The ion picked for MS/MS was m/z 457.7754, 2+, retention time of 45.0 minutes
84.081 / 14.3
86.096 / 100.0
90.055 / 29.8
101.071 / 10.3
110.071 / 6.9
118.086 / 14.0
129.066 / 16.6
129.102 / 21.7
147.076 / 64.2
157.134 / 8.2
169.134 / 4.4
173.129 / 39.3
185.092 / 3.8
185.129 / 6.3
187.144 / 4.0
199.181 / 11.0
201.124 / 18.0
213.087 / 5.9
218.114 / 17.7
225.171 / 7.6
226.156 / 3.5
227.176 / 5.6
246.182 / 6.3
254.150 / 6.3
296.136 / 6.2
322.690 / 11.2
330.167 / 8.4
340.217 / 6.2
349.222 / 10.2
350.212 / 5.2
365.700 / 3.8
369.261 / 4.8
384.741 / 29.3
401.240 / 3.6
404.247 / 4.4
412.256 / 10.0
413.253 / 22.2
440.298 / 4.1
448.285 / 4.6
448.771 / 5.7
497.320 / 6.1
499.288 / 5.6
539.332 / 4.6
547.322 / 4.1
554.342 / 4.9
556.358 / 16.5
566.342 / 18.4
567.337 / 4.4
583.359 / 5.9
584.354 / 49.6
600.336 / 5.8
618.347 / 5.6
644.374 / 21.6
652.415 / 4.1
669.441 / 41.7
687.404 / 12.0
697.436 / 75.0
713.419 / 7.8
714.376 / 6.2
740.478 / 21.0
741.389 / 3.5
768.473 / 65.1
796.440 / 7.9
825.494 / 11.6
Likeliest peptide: RLVAGSLAGA 0.99
Modifications: none; Calculated monoisotopic mass: 913.5345 Da; Precursor error: +1.9 ppm; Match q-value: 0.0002; Protein match: Mitochondrial adenyl nucleotide antiporter SLC25A25 (SLC25A25, Q6KCM7); Measured neutral mass: 913.536 Da; Order taken from the database: R1-V3
Ion assignments: 90.055 = y1, 147.076 = y2, 218.114 = y3, 369.261 = b3, 440.298 = b4, 497.320 = b5, 584.354 = b6, 697.436 = b7, 349.222 = b7^2, 768.473 = b8, 384.741 = b8^2, 825.494 = b9, 413.253 = b9^2, 129.066 = y2-H2O, 566.342 = b6-H2O, 340.217 = b7-H2O^2, 404.247 = b9-H2O^2, 556.358 = a6, 669.441 = a7, 740.478 = a8, 448.771 = precursor-H2O^2, 157.134 = int LA-CO, 173.129 = int SL-CO, 185.129 = int LA, 201.124 = int SL, 86.096 = imm. L/I

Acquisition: Taxonomy: Homo sapiens. The sample: run type: fraction series; strain: SK-N-MC expressing HLA-A*02:01; material: cells; health: Ewing sarcoma; treatment: interferon gamma; dose: 100 IU/mL; time: 24 h; extract: HLA class I peptides (bb7.2 immunoprecipitation); fraction: 5. The peptides were analyzed without enzymatic digestion. MS instrument: Orbitrap Fusion | fragmentation: HCD.